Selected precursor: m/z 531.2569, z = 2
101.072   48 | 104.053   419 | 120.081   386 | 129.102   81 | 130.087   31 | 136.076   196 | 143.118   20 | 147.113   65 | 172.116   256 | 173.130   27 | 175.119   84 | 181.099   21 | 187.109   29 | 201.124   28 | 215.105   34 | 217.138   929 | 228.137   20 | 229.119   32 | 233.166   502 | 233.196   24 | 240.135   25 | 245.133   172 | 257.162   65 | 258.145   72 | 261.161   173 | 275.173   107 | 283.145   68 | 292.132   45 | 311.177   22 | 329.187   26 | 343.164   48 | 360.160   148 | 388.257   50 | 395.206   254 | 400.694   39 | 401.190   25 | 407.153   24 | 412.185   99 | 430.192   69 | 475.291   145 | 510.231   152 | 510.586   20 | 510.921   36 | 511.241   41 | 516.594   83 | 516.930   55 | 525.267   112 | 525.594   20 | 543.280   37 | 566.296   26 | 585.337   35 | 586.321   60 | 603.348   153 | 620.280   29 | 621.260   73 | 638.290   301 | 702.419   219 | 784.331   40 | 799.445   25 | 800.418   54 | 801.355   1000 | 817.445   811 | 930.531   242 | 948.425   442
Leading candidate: IFYQDGYR (99%)
Monoisotopic mass: 1060.4978 Da; Explained intensity: 42%; Bonds covered: 6 of 7; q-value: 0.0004; Precursor neutral mass: 1060.499 Da; Order taken from the database: G6-Y7
Peak identities: 175.119 (y1), 395.206 (y3), 510.231 (y4), 638.290 (y5), 801.355 (y6), 948.425 (y7), 261.161 (b2), 620.280 (y5-18), 621.260 (y5-17), 784.331 (y6-17), 233.166 (a2), 292.132 (internal-YQ), 101.072 (imm Q), 120.081 (imm F), 136.076 (imm Y)

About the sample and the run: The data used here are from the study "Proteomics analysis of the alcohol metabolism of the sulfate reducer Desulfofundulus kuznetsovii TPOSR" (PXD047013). This sample is of Desulfofundulus sp. TPOSR origin. Experimental condition: strain: TPOSR (DSM 110707); genome: GCF_011393055.1; material: cells; treatment: lactate (20 mM) as electron donor; time: mid-exponential phase. Proteolysis was carried out with trypsin. The measurements used Orbitrap Exploris 480 as the mass spectrometer and HCD for fragmentation.